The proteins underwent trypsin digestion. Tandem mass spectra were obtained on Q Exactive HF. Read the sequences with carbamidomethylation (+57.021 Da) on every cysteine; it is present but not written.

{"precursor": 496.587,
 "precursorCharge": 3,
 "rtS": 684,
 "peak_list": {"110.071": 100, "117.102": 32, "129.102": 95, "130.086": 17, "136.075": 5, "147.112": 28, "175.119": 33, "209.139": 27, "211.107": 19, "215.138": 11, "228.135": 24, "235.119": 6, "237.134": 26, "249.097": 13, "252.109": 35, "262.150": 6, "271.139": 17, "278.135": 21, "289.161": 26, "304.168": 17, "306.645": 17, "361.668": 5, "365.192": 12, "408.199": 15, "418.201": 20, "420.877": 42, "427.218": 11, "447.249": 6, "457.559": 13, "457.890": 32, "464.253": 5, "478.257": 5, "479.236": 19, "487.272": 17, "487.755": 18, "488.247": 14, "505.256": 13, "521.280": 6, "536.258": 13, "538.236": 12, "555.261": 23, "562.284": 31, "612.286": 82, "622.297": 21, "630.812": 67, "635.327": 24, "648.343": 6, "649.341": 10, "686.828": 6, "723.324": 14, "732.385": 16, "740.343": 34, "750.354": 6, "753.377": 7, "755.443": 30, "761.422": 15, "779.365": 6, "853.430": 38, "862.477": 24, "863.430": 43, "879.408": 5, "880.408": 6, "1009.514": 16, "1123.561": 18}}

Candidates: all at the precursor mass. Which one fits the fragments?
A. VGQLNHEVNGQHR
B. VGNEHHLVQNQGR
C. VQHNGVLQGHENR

C, VQHNGVLQGHENR. Matches (b and y ions) = 2 for A, 2 for B and 20 for C.

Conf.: very strong, 99%
Fragment ions:
* 110.071 = immonium H
* 612.286 = y5
* 630.812 = y11++
* 420.877 = y11+++
* 853.430 = y7
* 252.109 = HN internal
* 740.343 = y6
* 175.119 = y1
* 562.284 = y10++
* 289.161 = y2
* 635.327 = b6
* 228.135 = b2
* 555.261 = y4
* 622.297 = y11-NH3++
* 278.135 = y4++
* 418.201 = y3
* 479.236 = b4
* 211.107 = b2-NH3
* 1123.561 = y10
* 306.645 = y5++
* 271.139 = NGV internal
* 1009.514 = y9
* 408.199 = HNGV internal
* 723.324 = y6-NH3
* 505.256 = y9++
* 536.258 = b5
* 538.236 = y4-NH3
* 365.192 = b3
* 427.218 = y7++
* 361.668 = y6-H2O++